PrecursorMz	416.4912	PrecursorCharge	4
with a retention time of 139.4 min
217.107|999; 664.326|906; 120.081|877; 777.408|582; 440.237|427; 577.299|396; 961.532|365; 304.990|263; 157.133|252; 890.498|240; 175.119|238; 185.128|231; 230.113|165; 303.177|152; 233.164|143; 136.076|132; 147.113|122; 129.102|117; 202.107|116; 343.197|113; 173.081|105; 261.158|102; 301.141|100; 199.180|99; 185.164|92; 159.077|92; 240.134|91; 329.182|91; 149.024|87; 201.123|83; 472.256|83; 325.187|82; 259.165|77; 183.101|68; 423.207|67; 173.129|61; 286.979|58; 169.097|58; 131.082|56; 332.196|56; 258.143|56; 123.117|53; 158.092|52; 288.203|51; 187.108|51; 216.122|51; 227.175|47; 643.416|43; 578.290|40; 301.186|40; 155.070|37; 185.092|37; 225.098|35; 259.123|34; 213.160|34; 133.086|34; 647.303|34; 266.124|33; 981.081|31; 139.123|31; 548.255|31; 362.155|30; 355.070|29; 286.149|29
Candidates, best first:
- VSAALFLALLSHHQR - confident, 99%
Elemental formula: C76H123N23O19
Calculated monoisotopic mass: 1661.9366 Da
Matched intensity: 68%
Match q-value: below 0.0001
Neutral mass: 1661.936 Da
Labelled peaks:
* 120.081 = imm. F
* 131.082 = int. SA-CO
* 157.133 = int. AL-CO
* 158.092 = y1-NH3
* 159.077 = int. SA
* 169.097 = b2-H2O
* 173.129 = int. LS-CO
* 175.119 = y1
* 185.128 = int. AL
* 187.108 = b2
* 199.180 = int. LL-CO
* 201.123 = int. LS
* 225.098 = int. SH
* 227.175 = int. LL
* 230.113 = int. SAA
* 233.164 = int. LF-CO
* 240.134 = b3-H2O
* 258.143 = b3
* 261.158 = int. LF
* 266.124 = int. HQ
* 286.149 = y2-NH3
* 301.186 = a4
* 303.177 = y2
* 329.182 = b4
* 332.196 = int. ALF
* 343.197 = int. SAAL
* 362.155 = int. SHH
* 423.207 = y3-NH3
* 440.237 = y3
* 577.299 = y4
* 647.303 = y5-NH3
* 664.326 = y5
* 777.408 = y6
* 890.498 = y7
* 961.532 = y8

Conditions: This sample is of Schistosoma mansoni origin. Recorded for this sample: material: male head; time: adult, 45 days after mouse infection; sex: male. Proteins were proteolysed with trypsin.